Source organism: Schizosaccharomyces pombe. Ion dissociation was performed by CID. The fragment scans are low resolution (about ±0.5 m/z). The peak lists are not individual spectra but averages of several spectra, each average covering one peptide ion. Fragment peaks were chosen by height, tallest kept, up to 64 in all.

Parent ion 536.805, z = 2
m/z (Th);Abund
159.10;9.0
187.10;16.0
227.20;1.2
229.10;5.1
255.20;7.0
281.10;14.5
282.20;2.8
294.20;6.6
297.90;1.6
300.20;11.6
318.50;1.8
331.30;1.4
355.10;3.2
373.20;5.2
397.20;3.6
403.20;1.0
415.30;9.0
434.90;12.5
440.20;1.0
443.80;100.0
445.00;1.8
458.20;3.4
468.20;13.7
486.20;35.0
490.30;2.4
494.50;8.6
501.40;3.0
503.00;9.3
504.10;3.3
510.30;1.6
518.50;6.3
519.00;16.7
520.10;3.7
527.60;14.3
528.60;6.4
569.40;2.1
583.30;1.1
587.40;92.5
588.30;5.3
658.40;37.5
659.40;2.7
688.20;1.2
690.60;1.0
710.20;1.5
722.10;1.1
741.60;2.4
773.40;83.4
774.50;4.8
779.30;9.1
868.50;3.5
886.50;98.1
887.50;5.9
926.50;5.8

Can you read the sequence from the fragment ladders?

The uncharged mass of the precursor at m/z 536.805 (2+) is 1071.595 Da.

y series from the C-terminal end, starting value H2O + H+ (19.018):
y2 294.20: +275.18 = maybe F + K/Q, or K/Q + M(+15.99); order not shown
y4 490.30: +196.10 = maybe P + V; order not shown
y5 587.40: +97.10 = P
y6 658.40: +71.00 = A
y7 773.40: +115.00 = D
y8 886.50: +113.10 = L/I
Subtract the last y ion from the whole peptide (MH+): 186.10 = maybe W, or A + D, or E + G, or S + V; order not shown

The b ions, taken from the N-terminus, build up from a proton (1.007):
b(n) 187.10: +186.09 = maybe W, or A + D, or E + G, or S + V; order not shown
b(n) 300.20: +113.10 = L/I
b(n) 415.30: +115.10 = D
b(n) 486.20: +70.90 = A
b(n) 583.30: +97.10 = P
b(n) 779.30: +196.00 = maybe P + V; order not shown
b(n) 926.50: +147.20 = F
Last b ion to MH+ minus water: 128.09 = K/Q

These singly charged ions give only part of the sequence: [186.09 Da]LDAP[196.00 Da]F(K/Q). Read L as L or I.

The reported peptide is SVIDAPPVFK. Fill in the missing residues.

The gap of 186.09 is SV, calculated 186.100.
The gap of 196.00 is PV, calculated 196.121.
The peptide's calculated mass is 1071.596 Da.

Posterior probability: 99%
Assigned peaks: 159.10 = a2, 187.10 = b2, 294.20 = y2, 300.20 = b3, 397.20 = b4-H2O, 415.30 = b4, 434.90 = y8-H2O++, 443.80 = y8++, 458.20 = a5, 468.20 = b5-H2O, 486.20 = b5, 490.30 = y4, 527.60 = precursor-H2O++, 569.40 = y5-H2O, 583.30 = b6, 587.40 = y5, 588.30 = y5 M+1, 658.40 = y6, 659.40 = y6 M+1, 773.40 = y7, 774.50 = y7 M+1, 779.30 = b8, 868.50 = y8-H2O, 886.50 = y8, 887.50 = y8 M+1, 926.50 = b9